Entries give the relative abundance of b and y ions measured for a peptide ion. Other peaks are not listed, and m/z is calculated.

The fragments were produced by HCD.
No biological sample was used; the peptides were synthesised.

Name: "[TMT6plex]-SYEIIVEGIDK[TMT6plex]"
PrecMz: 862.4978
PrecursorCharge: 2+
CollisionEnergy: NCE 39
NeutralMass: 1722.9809
ions:
- [317.202, 28, "b1+"]
- [376.276, 81, "y1+"]
- [480.266, 20, "b2+"]
- [491.303, 22, "y2+"]
- [604.387, 8, "y3+"]
- [609.308, 100, "b3+"]
- [661.408, 38, "y4+"]
- [722.392, 75, "b4+"]
- [790.451, 27, "y5+"]
- [835.476, 60, "b5+"]
- [889.519, 33, "y6+"]
- [934.545, 25, "b6+"]
- [1002.603, 21, "y7+"]
- [1063.587, 15, "b7+"]
- [1115.687, 10, "y8+"]
- [1120.609, 10, "b8+"]
- [1233.693, 4, "b9+"]
- [1244.730, 5, "y9+"]
- [1348.720, 10, "b10+"]
- [1407.793, 4, "y10+"]

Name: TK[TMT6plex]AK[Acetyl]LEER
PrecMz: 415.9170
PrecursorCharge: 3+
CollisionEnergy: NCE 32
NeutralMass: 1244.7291
ions:
- [175.119, 27, "y1+"]
- [273.648, 1, "y4++"]
- [304.162, 40, "y2+"]
- [350.731, 1, "b4++"]
- [358.701, 9, "y5++"]
- [394.219, 2, "y6++"]
- [433.204, 46, "y3+"]
- [459.313, 62, "b2+"]
- [530.350, 17, "b3+"]
- [546.288, 100, "y4+"]
- [572.848, 11, "y7++"]
- [700.456, 5, "b4+"]
- [716.394, 17, "y5+"]
- [787.431, 23, "y6+"]

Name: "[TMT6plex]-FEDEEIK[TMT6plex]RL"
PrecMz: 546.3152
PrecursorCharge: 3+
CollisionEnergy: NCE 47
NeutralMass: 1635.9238
ions:
- [132.102, 2, "y1+"]
- [288.203, 13, "y2+"]
- [323.234, 20, "y3++"]
- [377.239, 37, "b1+"]
- [379.776, 11, "y4++"]
- [444.297, 7, "y5++"]
- [506.281, 33, "b2+"]
- [508.819, 20, "y6++"]
- [566.332, 4, "y7++"]
- [621.308, 100, "b3+"]
- [630.854, 4, "y8++"]
- [645.461, 4, "y3+"]
- [750.351, 31, "b4+"]
- [879.393, 28, "b5+"]
- [992.477, 6, "b6+"]
- [1131.657, 2, "y7+"]

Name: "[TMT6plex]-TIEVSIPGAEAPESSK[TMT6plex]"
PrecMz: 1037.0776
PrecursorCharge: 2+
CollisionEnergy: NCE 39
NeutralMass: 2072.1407
ions:
- [331.218, 36, "b1+"]
- [376.276, 20, "y1+"]
- [444.302, 23, "b2+"]
- [463.308, 15, "y2+"]
- [550.340, 25, "y3+"]
- [573.345, 81, "b3+"]
- [672.413, 50, "b4+"]
- [759.445, 100, "b5+"]
- [776.435, 78, "y5+"]
- [847.472, 28, "y6+"]
- [872.529, 30, "b6+"]
- [976.515, 10, "y7+"]
- [1047.552, 6, "y8+"]
- [1104.573, 6, "y9+"]
- [1201.626, 79, "y10+"]
- [1297.720, 3, "b11+"]
- [1314.710, 4, "y11+"]
- [1401.742, 8, "y12+"]
- [1500.811, 2, "y13+"]

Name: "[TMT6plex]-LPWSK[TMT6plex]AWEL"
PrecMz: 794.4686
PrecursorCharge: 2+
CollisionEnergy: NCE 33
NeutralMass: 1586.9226
ions:
- [343.254, 100, "b1+"]
- [440.307, 3, "b2+"]
- [535.842, 7, "b5++"]
- [571.360, 14, "b6++"]
- [623.345, 21, "y8++"]
- [626.386, 3, "b3+"]
- [664.400, 19, "b7++"]
- [713.418, 2, "b4+"]
- [728.921, 35, "b8++"]
- [875.519, 3, "y5+"]
- [962.551, 7, "y6+"]
- [1148.630, 3, "y7+"]
- [1245.683, 61, "y8+"]

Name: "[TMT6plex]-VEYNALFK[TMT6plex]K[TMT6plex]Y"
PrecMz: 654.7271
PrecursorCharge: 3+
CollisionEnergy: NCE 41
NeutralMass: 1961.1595
ions:
- [182.081, 5, "y1+"]
- [329.239, 61, "b1+"]
- [448.802, 7, "y3++"]
- [458.281, 98, "b2+"]
- [522.336, 14, "y4++"]
- [539.339, 81, "y2+"]
- [578.878, 13, "y5++"]
- [614.397, 11, "y6++"]
- [621.345, 54, "b3+"]
- [671.418, 15, "y7++"]
- [712.421, 22, "b8++"]
- [735.387, 94, "b4+"]
- [752.950, 23, "y8++"]
- [806.425, 100, "b5+"]
- [817.471, 31, "y9++"]
- [896.597, 26, "y3+"]
- [919.509, 72, "b6+"]
- [1043.665, 37, "y4+"]
- [1066.577, 31, "b7+"]
- [1156.749, 14, "y5+"]
- [1227.786, 12, "y6+"]
- [1341.829, 11, "y7+"]
- [1633.935, 9, "y9+"]

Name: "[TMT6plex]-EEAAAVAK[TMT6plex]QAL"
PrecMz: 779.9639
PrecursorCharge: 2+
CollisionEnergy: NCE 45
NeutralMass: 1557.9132
ions:
- [132.102, 3, "y1+"]
- [359.213, 57, "b1+"]
- [488.255, 68, "b2+"]
- [559.292, 64, "b3+"]
- [600.861, 4, "y10++"]
- [614.869, 7, "b8++"]
- [630.330, 100, "b4+"]
- [678.898, 3, "b9++"]
- [688.456, 13, "y4+"]
- [701.367, 94, "b5+"]
- [759.493, 12, "y5+"]
- [800.435, 34, "b6+"]
- [858.561, 3, "y6+"]
- [871.472, 16, "b7+"]
- [929.598, 3, "y7+"]
- [1000.635, 2, "y8+"]

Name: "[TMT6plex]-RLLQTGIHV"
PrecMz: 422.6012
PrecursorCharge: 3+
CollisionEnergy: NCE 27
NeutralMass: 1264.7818
ions:
- [118.086, 3, "y1+"]
- [255.145, 10, "y2+"]
- [421.276, 1, "b5++"]
- [449.787, 27, "b6++"]
- [506.329, 100, "b7++"]
- [526.298, 1, "y5+"]
- [574.859, 15, "b8++"]
- [898.567, 4, "b6+"]
- [1011.651, 2, "b7+"]

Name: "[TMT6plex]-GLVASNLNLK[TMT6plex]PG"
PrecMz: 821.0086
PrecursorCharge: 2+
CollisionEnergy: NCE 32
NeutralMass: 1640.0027
ions:
- [400.276, 9, "b2+"]
- [499.344, 13, "b3+"]
- [530.350, 9, "y3+"]
- [570.381, 9, "b4+"]
- [734.966, 100, "b10++"]
- [757.477, 4, "y5+"]
- [771.456, 9, "b6+"]
- [884.540, 9, "b7+"]
- [998.583, 9, "b8+"]
- [1071.636, 4, "y8+"]
- [1111.667, 9, "b9+"]
- [1142.673, 9, "y9+"]